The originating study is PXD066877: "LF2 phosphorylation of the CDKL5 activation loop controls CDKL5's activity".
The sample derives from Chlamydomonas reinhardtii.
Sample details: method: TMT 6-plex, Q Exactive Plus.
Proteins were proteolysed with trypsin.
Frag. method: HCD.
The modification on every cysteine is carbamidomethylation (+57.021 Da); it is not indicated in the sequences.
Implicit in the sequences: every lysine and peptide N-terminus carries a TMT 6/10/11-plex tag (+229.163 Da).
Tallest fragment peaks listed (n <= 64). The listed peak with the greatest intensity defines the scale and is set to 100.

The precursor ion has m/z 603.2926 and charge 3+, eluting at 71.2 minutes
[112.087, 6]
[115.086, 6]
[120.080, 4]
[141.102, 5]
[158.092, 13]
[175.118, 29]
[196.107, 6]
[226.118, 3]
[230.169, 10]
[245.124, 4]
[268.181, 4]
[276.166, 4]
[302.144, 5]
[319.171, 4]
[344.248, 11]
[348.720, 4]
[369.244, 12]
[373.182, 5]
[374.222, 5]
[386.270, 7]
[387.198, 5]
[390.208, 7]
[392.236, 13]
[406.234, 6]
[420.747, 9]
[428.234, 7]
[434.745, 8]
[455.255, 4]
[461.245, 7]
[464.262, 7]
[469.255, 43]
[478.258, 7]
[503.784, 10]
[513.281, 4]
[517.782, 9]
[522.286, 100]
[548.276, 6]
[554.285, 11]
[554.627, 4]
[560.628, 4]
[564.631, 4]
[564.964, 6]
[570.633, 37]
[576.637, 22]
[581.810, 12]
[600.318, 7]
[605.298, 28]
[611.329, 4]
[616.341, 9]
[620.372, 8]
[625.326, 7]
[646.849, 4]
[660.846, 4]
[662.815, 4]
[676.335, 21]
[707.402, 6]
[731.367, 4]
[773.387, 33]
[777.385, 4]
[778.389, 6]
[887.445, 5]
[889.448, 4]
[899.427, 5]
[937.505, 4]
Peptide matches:
1. RPPGSSGS[+79.9663]PAGSAAGSR [confident, 99%]
Explained intensity: 52% | Bonds covered: 11 of 16 | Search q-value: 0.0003 | Neutral mass: 1806.856 Da | Order taken from the database: P2-S6, G15-S16
Identified fragments: y1 (175.118) | y3 (319.171) | y4 (390.208) | y5 (461.245) | y6 (548.276) | y7 (605.298) | y8 (676.335) | y9 (773.387) | y9 2+ (387.198) | b1 (386.270) | b6 2+ (406.234) | b7 2+ (434.745) | y1-NH3 (158.092) | y2-NH3 (245.124) | y3-NH3 (302.144) | y4-NH3 (373.182) | y11-H3PO4 (899.427) | y16-H3PO4 2+ (662.815) | b4-NH3 (620.372) | b5-NH3 (707.402) | b8-H3PO4 (937.505) | b8-H3PO4 2+ (469.255) | b9-H3PO4 2+ (517.782) | b11-H3PO4 2+ (581.810) | b12-H3PO4 2+ (625.326) | b13-H3PO4 2+ (660.846) | precursor-H3PO4 3+ (570.633) | internal PAG (226.118) | imm. R-NH3 (112.087) | intact tag (230.169)